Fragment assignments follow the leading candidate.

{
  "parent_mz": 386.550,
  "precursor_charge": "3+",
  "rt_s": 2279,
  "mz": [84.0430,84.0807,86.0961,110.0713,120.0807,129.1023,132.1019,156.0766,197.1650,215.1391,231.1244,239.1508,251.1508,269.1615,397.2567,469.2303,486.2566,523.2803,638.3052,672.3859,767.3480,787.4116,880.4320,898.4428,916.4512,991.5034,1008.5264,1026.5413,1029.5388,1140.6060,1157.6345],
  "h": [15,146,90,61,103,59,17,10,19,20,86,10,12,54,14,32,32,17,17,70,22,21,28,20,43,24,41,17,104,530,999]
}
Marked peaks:
y1	132.1019
y2	269.1615
y3	397.2567
y5	672.3859
y6	787.4116
y7	916.4512
y8	1029.5388
b4	486.2566
b8	1026.5413
y2-H2O	251.1508
y7-H2O	898.4428
b4-NH3	469.2303
b8-H2O	1008.5264
prec	1157.6345
K-NH3 immonium	84.0807
L/I immonium	86.0961
H immonium	110.0713
F immonium	120.0807
Best hit: KLEDFQKHL [0.99]
Modifications: none | Molecular formula: C53H84N14O15 | Calculated mass: 1156.6241 Da | Explained intensity: 69% | Protein: M-phase phosphoprotein 8 (MPHOSPH8, Q99549) | Measured neutral mass: 1156.628 Da

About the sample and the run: Species: Homo sapiens. Sample details: run type: fraction series; strain: SK-N-MC expressing HLA-A*02:01; material: cells; health: Ewing sarcoma; treatment: untreated; extract: HLA class I peptides (bb7.2 immunoprecipitation); fraction: 7. No protease step here; the peptides were measured undigested. The measurements were made on Orbitrap Fusion.